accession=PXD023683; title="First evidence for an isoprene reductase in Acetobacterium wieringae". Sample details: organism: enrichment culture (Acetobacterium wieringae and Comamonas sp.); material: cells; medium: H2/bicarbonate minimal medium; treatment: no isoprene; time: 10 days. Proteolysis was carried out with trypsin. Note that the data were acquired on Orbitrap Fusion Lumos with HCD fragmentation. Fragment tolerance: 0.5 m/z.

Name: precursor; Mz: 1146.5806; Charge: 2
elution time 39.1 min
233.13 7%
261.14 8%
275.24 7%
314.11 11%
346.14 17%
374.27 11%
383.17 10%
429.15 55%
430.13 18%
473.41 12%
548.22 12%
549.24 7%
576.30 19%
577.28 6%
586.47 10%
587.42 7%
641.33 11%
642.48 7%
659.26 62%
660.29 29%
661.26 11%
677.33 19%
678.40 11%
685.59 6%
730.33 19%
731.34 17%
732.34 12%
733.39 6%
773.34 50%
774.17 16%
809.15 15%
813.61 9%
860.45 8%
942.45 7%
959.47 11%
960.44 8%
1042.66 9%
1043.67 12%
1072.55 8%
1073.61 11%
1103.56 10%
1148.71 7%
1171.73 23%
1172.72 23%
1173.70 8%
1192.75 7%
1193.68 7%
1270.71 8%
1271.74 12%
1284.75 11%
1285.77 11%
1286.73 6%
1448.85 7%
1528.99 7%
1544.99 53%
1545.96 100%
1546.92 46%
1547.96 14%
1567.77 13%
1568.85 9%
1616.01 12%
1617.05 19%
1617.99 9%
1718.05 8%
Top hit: [-17.0265]-QAMDFTAPYLENDQVIVVKK
ID confidence: 99%
Modifications: cyclisation to pyroglutamate on the N-terminus
Formula: C104H162N24O32S
Measured neutral mass: 2291.147 Da
Stretches of unproven order: Q1-M3, P8-Y9, N12-D13
Identified fragments: 659.26 is b6-18, 429.15 is b4, 1544.99 is y13, 773.34 is y13^2, 1171.73 is y10, 576.30 is b5, 677.33 is b6, 730.33 is b7-18, 430.13 is b4+i, 473.41 is y4, 1616.01 is y14, 548.22 is a5, 314.11 is b3, 1284.75 is y11, 1073.61 is b19^2, 374.27 is y3, 1285.77 is y11+i, 586.47 is y5, 1103.56 is b10-18, 813.61 is y7, 1042.66 is y9, 275.24 is y2, 577.28 is b5+i, 685.59 is y6